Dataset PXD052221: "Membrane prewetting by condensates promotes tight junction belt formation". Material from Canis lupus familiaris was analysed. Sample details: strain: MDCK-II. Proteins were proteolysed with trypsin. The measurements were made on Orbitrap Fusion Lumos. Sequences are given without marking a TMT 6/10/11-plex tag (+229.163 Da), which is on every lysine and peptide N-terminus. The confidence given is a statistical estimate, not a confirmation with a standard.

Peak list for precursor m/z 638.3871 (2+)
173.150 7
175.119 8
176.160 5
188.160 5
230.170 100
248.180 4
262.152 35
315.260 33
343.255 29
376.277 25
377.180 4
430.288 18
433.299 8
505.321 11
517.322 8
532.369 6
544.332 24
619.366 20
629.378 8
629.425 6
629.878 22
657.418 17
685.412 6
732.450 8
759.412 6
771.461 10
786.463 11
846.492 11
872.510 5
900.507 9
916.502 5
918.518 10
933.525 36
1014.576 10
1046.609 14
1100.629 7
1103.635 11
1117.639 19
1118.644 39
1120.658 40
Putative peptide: ISNINEK
ID confidence: tentative
Runners-up: ISNLNEK (tentative)
These differ only by I and L, which have the same mass.
Measured neutral mass: 1274.760 Da
Labelled peaks for the leading candidate:
230.170 intact tag
933.525 y6
315.260 a1
343.255 b1
376.277 y1
544.332 b3
629.878 p-NH3²⁺
619.366 y3
430.288 b2
657.418 b4
846.492 y5
505.321 y2
771.461 b5
900.507 b6
732.450 y4
629.425 a4
916.502 y6-NH3
872.510 a6